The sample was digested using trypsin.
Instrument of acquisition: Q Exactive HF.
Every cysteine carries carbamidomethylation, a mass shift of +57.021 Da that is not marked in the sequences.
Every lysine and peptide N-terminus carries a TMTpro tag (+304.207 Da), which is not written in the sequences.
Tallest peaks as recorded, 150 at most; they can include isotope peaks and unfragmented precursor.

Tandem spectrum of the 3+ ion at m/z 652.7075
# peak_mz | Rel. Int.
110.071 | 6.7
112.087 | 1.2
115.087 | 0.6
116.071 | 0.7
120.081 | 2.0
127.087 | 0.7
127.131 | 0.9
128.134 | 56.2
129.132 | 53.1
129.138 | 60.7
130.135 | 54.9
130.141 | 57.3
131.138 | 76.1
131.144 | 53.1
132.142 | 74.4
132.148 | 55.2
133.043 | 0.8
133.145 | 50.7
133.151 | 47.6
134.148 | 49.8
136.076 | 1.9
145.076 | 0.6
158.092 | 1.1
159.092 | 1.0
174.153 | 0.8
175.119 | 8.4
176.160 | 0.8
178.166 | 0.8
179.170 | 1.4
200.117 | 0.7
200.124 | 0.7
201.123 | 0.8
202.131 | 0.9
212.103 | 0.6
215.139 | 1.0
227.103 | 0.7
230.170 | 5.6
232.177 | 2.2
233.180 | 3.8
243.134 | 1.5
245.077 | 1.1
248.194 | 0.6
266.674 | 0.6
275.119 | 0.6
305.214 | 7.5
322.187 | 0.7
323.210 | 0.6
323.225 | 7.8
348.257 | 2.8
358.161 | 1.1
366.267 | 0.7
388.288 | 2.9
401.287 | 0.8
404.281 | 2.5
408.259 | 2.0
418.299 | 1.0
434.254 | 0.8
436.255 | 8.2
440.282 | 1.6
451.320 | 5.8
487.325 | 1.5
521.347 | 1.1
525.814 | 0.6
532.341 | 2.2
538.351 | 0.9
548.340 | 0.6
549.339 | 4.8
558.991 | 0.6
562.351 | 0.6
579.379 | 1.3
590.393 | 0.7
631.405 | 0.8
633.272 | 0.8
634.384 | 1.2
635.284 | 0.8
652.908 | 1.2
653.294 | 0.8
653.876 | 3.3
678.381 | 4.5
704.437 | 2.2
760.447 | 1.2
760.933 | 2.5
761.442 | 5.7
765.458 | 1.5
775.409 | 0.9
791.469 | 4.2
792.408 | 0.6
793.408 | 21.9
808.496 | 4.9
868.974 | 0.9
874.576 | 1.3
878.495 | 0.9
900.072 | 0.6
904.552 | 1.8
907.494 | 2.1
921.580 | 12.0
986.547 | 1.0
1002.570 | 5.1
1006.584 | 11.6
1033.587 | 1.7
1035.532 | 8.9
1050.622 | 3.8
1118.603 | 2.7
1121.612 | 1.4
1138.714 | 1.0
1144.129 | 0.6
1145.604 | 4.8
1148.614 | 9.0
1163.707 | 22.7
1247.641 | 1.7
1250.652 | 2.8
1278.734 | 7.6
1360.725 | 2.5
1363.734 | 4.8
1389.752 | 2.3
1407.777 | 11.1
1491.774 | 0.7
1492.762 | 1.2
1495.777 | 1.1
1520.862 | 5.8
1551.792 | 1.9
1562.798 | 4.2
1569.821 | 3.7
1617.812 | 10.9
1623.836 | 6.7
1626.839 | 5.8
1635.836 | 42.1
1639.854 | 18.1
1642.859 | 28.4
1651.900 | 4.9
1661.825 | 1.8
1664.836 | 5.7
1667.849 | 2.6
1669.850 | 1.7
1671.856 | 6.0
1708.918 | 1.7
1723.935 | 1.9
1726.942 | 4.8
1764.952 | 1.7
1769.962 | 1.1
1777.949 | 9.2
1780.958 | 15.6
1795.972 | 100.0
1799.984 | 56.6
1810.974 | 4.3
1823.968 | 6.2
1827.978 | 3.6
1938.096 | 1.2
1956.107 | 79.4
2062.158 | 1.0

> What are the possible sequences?
MIEDLELSNKR
Probability correct: 99%
Alternative assignments: none

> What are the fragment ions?
112.087 is imm. R-NH3; 127.131 is tag reporter; 128.134 is tag reporter; 129.132 is tag reporter; 129.138 is tag reporter; 130.135 is tag reporter; 130.141 is tag reporter; 131.138 is tag reporter; 131.144 is tag reporter; 132.142 is tag reporter; 132.148 is tag reporter; 133.145 is tag reporter; 133.151 is tag reporter; 134.148 is tag reporter; 158.092 is y1-NH3; 175.119 is y1; 305.214 is whole tag; 358.161 is internal IED; 408.259 is a1; 436.255 is b1; 521.347 is a2; 525.814 is y6^2+; 549.339 is b2; 590.393 is y2-NH3; 634.384 is internal SNK; 678.381 is b3; 704.437 is y3-NH3; 760.933 is y10^2+; 791.469 is y4-NH3; 793.408 is b4; 808.496 is y4; 904.552 is y5-NH3; 921.580 is y5; 1033.587 is y6-NH3; 1035.532 is b6; 1050.622 is y6; 1148.614 is b7; 1163.707 is y7; 1278.734 is y8; 1407.777 is y9; 1520.862 is y10; 1956.107 is precursor